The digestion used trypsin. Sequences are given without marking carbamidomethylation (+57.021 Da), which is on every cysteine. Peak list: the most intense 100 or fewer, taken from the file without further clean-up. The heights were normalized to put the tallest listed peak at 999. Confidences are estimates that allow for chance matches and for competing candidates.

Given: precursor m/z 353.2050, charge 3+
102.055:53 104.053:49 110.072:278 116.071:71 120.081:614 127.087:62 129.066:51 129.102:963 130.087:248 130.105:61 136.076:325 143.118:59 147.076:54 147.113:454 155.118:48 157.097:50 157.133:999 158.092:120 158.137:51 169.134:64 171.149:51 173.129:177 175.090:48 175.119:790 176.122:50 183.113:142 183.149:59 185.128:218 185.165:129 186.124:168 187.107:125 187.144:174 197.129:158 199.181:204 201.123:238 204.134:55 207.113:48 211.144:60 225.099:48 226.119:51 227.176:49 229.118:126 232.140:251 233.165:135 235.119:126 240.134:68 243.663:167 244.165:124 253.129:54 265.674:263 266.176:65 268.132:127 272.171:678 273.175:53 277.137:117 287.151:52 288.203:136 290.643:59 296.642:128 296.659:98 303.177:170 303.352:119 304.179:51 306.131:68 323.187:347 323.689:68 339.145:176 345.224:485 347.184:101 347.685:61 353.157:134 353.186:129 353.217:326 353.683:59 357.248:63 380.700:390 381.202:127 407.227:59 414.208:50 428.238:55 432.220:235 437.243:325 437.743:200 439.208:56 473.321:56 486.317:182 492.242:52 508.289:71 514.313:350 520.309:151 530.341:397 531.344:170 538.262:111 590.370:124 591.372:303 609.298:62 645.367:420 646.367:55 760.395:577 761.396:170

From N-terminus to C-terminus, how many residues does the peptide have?
It has 10 residues.

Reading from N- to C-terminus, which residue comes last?
It is arginine (R).

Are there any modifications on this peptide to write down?
Nope.

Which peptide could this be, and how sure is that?
ALLDDGKLGR (prob. 99%)

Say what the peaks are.
157.133	a2
175.119	y1
760.395	y7
345.224	y3
645.367	y6
530.341	y5
380.700	y7^2
323.187	y6^2
437.243	y8^2
265.674	y5^2
232.140	y2
185.128	b2
437.743	y8^2 13C
531.344	y5 13C
761.396	y7 13C
381.202	y7^2 13C
158.092	y1-17
323.689	y6^2 13C
266.176	y5^2 13C
473.321	y4
646.367	y6 13C
428.238	y8-18^2
158.137	a2 13C
176.122	y1 13C